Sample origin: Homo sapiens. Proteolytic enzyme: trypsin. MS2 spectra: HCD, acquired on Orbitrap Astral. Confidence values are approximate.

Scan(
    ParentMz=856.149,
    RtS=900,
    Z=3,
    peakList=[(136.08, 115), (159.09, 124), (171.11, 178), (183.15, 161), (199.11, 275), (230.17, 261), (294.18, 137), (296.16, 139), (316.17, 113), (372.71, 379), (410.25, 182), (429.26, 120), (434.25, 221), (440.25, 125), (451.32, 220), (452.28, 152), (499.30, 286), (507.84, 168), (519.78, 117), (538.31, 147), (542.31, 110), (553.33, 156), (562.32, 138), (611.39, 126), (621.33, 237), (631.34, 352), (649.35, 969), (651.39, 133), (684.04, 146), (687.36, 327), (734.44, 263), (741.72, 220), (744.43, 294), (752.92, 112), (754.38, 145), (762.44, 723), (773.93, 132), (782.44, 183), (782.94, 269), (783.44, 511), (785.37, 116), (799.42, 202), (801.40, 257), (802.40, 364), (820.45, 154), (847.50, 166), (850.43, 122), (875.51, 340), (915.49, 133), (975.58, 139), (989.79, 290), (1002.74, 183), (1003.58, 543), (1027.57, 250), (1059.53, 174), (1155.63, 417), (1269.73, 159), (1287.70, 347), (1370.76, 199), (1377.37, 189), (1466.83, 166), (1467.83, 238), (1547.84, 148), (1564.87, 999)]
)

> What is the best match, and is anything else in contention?
(tmtpro)-EQSLLQPPTLQLLNGMGPLGR [0.99]

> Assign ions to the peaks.
499.30,y5
687.36,y7
801.40,y8
1027.57,y10
1155.63,y11
1466.83,y14
782.44,y15++
434.25,b1
562.32,b2
649.35,b3
762.44,b4
875.51,b5
1003.58,b6
773.93,y15-NH3++
631.34,b3-H2O
744.43,b4-H2O
734.44,a4
975.58,a6
296.16,PPT internal
440.25,PTLQ internal
782.94,y15++ M+1
1467.83,y14 M+1

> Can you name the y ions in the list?
y5, y7, y8, y10, y11, y14 and y15.

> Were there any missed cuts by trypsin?
None.

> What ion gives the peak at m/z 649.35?
It is b3 at m/z 649.35: the first 3 residues (EQS), charge 1+.

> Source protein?
Serine/threonine-protein kinase SIK3 (SIK3, Q9Y2K2), residues 528 to 548.